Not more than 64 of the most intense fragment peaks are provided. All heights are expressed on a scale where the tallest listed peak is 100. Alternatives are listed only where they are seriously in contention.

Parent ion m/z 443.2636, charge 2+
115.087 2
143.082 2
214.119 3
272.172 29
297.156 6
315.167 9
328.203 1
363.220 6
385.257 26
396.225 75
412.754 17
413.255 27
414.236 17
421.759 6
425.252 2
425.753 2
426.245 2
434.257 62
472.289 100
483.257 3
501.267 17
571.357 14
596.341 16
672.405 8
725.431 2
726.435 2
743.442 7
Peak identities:
m/z 272.172: y2+
m/z 385.257: y3+
m/z 472.289: y4+
m/z 571.357: y5+
m/z 672.405: y6+
m/z 743.442: y7+
m/z 143.082: b1+
m/z 214.119: b2+
m/z 315.167: b3+
m/z 414.236: b4+
m/z 501.267: b5+
m/z 725.431: y7-H2O+
m/z 363.220: y7-H2O++
m/z 297.156: b3-H2O+
m/z 396.225: b4-H2O+
m/z 483.257: b5-H2O+
m/z 596.341: b6-H2O+
m/z 115.087: a1+
m/z 434.257: precursor-H2O++
Proposed peptides: {"[+43.0058]-VATVSLPR": "90%"}
Modified residues: carbamylation on the N-terminus | Calculated monoisotopic mass: 884.5080 Da | Explained intensity: 87% | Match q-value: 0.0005 | Protein's organism: Sus scrofa

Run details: Enzyme used for proteolysis: trypsin. Run on LTQ Orbitrap, fragmented with CID.